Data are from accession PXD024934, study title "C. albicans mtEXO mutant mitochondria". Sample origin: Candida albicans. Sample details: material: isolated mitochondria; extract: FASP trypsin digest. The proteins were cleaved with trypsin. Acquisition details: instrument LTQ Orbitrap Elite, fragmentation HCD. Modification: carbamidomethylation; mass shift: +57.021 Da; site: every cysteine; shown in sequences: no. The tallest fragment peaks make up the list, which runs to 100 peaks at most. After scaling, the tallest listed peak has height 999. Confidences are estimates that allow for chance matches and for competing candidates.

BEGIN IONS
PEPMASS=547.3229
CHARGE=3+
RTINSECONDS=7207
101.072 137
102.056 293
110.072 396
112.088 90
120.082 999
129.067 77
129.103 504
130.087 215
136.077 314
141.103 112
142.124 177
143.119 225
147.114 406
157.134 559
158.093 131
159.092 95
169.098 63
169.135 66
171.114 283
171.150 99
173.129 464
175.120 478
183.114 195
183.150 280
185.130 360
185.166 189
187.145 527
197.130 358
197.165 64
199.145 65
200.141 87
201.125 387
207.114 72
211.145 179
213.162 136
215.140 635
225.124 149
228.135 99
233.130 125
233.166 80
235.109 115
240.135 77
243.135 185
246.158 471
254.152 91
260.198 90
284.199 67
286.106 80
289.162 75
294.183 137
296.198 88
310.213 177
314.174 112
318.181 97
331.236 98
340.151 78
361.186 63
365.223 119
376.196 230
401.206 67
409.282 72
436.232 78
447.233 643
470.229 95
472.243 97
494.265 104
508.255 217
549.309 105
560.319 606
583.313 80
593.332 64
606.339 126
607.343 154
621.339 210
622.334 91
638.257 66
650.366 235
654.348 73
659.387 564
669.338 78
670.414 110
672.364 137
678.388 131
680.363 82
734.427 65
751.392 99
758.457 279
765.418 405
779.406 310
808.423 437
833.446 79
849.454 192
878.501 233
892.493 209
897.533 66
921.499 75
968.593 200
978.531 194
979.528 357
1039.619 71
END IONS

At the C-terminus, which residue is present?
R (arginine).

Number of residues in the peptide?
The peptide has 16 residues.

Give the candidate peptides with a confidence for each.
ALESSIAPIVVLASNR, 99%

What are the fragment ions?
175.12 (y1) | 289.16 (y2) | 376.20 (y3) | 447.23 (y4) | 560.32 (y5) | 659.39 (y6) | 758.46 (y7) | 968.59 (y9) | 185.13 (b2) | 314.17 (b3) | 401.21 (b4) | 672.36 (b7) | 158.09 (y1-NH3) | 470.23 (b5-H2O) | 583.31 (b6-H2O) | 654.35 (b7-H2O) | 157.13 (a2) | 310.21 (int(PIV)) | 409.28 (int(PIVV)) | 102.06 (E immonium) | 112.09 (R-NH3 immonium)
Likely also present: LGLGASFDALK [z=2] - 147.11 (y1) | 171.11 (b2) | 260.20 (y2) | 284.20 (b3) | 331.24 (y3) | 593.33 (y5) | 680.36 (y6) | 808.42 (y8) | 978.53 (y10)